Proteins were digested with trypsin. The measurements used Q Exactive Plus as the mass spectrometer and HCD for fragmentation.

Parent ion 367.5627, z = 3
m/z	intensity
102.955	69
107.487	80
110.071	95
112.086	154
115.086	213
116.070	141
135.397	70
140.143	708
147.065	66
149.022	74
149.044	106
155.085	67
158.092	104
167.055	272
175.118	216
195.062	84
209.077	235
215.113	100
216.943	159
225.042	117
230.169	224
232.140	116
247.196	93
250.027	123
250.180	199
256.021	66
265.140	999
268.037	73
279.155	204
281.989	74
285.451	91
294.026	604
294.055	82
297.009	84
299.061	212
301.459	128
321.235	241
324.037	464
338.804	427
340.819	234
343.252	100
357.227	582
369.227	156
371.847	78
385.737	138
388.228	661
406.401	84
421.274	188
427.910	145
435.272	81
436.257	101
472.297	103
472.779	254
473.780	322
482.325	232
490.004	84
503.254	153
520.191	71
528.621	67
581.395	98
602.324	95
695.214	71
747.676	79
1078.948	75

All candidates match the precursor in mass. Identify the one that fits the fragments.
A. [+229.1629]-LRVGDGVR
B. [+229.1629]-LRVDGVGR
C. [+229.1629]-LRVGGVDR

[+229.1629]-LRVDGVGR, labeled B. b and y ion matches: 6 for A, 10 for B and 5 for C.

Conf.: 99%
Annotated peaks: 112.09 [Imm-R-NH3]; 158.09 [y1-NH3]; 175.12 [y1]; 215.11 [y2-NH3]; 230.17 [tag ion]; 232.14 [y2]; 250.18 [b2^2]; 343.25 [b1]; 357.23 [b4^2]; 385.74 [b5^2]; 388.23 [y4]; 435.27 [b6^2]; 482.33 [b2-NH3]; 503.25 [y5]; 581.40 [b3-NH3]; 602.32 [y6]